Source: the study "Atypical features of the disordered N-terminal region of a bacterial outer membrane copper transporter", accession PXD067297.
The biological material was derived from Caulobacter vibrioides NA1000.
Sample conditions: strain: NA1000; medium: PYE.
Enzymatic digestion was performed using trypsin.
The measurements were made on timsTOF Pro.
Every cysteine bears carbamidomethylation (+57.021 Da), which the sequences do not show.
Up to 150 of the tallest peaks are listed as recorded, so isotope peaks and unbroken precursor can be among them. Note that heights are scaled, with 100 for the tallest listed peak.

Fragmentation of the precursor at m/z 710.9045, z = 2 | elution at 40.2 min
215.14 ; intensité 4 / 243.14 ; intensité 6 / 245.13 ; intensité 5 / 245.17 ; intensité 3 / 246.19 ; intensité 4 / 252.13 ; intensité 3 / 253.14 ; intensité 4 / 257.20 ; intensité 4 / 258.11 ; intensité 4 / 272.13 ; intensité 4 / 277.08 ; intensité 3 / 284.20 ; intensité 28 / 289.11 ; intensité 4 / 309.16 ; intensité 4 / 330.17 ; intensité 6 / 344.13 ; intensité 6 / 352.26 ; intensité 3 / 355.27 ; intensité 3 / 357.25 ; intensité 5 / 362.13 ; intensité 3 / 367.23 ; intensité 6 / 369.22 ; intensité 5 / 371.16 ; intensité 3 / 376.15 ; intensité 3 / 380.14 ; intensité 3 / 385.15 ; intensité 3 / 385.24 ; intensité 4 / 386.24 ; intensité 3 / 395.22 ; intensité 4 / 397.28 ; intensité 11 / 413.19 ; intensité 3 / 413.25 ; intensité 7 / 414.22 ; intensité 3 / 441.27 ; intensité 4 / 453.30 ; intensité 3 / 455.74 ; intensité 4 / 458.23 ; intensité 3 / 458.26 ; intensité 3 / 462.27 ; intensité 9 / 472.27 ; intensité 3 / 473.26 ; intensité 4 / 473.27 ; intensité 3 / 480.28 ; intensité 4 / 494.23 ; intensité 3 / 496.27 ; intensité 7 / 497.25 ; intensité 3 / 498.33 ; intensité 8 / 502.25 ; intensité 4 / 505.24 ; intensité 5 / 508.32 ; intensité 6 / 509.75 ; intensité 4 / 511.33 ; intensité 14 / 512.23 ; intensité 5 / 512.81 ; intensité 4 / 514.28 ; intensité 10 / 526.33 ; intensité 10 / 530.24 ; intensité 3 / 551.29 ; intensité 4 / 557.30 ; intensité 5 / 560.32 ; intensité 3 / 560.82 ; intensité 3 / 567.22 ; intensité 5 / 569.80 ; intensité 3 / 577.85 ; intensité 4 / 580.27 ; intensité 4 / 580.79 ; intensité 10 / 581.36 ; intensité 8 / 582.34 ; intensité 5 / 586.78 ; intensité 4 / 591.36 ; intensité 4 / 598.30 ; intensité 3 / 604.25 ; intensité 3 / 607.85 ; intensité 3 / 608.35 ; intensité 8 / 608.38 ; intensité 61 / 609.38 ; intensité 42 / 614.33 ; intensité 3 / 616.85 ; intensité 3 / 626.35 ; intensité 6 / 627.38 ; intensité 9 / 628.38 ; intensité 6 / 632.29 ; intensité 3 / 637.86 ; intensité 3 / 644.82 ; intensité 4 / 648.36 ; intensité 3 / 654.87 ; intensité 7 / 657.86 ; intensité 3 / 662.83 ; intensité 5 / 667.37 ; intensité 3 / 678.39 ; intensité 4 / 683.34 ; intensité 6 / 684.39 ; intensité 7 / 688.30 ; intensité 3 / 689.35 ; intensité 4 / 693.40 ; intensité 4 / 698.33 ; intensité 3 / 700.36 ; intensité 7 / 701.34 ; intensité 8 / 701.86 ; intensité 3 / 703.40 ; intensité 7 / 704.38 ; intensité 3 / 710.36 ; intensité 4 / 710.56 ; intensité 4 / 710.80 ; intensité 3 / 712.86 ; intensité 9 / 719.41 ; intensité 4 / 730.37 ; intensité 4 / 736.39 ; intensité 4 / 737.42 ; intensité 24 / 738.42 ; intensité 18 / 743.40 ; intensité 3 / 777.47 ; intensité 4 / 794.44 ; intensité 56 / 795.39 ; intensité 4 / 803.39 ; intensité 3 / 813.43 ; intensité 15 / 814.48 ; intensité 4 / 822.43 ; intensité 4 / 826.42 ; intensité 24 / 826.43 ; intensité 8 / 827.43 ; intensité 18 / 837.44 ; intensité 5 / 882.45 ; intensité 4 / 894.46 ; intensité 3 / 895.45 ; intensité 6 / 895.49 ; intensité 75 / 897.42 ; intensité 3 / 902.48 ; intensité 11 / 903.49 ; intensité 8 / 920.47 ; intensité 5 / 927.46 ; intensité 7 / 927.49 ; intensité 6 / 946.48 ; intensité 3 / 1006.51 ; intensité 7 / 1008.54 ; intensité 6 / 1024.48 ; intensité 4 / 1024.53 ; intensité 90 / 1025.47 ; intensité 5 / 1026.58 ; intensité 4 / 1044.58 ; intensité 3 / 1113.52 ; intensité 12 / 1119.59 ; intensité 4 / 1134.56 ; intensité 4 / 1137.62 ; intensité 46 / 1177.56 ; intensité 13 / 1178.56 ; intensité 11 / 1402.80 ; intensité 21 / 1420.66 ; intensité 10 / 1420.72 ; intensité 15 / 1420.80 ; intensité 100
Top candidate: IGLLETGEPPGPLK, 99%
Modifications: none | Molecular formula: C65H109N15O20 | Precursor error: -2.0 ppm | Intensity explained: 48% | Species: Caulobacter vibrioides | Observed mass: 1419.794 Da
Identified fragments:
ion	m/z
p	1420.80
y10	1024.53
y9	895.49
y6	608.38
y8	794.44
y11	1137.62
b3	284.20
y7	737.42
y7 iso1	738.42
b8	813.43
y5	511.33
b4	397.28
b5	526.33
internal-PPGPL	462.27
b6	627.38
a5	498.33
b7	684.39
y10-H2O	1006.51
b6 iso1	628.38
y7^2	369.22
y3	357.25
y11-H2O	1119.59
y6-NH3	591.36
y7-H2O	719.41
y11-H2O^2	560.32
y12-H2O^2	616.85
y11-H2O^2 iso1	560.82
internal-PPG	252.13